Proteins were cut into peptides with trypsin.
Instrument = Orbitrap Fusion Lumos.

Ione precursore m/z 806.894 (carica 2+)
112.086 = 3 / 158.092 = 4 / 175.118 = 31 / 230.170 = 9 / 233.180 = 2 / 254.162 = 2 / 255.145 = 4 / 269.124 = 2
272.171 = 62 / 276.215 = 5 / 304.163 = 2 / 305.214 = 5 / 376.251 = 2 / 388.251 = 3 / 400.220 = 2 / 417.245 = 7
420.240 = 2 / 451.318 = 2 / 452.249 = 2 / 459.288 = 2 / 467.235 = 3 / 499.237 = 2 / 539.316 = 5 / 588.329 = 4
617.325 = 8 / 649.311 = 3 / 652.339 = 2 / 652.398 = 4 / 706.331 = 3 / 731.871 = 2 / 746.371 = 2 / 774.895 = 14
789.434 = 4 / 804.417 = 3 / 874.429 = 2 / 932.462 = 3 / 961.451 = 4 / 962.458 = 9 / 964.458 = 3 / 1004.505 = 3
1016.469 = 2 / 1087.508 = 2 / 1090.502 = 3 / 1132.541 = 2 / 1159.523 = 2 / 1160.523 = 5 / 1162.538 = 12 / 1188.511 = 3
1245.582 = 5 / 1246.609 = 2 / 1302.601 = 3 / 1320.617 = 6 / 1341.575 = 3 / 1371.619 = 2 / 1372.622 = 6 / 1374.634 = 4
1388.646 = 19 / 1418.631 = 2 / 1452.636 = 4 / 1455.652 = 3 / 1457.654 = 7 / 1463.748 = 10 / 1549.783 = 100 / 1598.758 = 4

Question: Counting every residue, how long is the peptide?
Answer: Number of residues: 11.

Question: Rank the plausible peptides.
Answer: [TMTpro]-M[Oxidation]AESQEAELER, very strong

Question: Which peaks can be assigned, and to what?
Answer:
112.086,imm(R-NH3)
158.092,y1-NH3
175.118,y1
304.163,y2
305.214,intact tag
400.220,y3-NH3
417.245,y3
452.249,b1
459.288,b2-CH4SO
588.329,b3-CH4SO
617.325,y5
652.339,b3
746.371,y6
774.895,precursor-CH4SO++
874.429,y7
932.462,b6-CH4SO
961.451,y8
1090.502,y9
1132.541,b8-CH4SO

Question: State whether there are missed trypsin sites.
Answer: Zero.

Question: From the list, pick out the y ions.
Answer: y1, y2, y3, y5, y6, y7, y8 and y9.

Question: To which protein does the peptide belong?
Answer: A-kinase anchor protein 9 (Akap9, Q70FJ1), residues 593 to 603.